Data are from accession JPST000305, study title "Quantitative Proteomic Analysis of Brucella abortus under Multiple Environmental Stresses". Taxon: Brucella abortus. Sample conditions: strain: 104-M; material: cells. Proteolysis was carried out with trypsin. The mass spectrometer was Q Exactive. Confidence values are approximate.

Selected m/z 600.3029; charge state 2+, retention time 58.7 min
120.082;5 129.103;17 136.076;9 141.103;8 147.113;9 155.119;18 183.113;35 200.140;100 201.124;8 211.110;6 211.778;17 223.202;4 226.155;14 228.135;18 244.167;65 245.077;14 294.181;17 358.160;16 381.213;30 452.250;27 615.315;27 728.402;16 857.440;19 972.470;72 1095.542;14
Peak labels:
m/z 120.082: Imm-F
m/z 129.103: y1-H2O
m/z 136.076: Imm-Y
m/z 147.113: y1
m/z 200.140: a2
m/z 211.110: b2-NH3
m/z 228.135: b2
m/z 245.077: internal DE
m/z 294.181: y2
m/z 358.160: internal LDE
m/z 381.213: y3
m/z 452.250: y4
m/z 615.315: y5
m/z 728.402: y6
m/z 857.440: y7
m/z 972.470: y8
Best hit: NLDELYASFK
Estimated probability: 99%
Modified residues: none
Calculated mass: 1198.5870 Da
Mass error: +3.5 ppm
Share of listed intensity explained: 69%
Observed mass: 1198.591 Da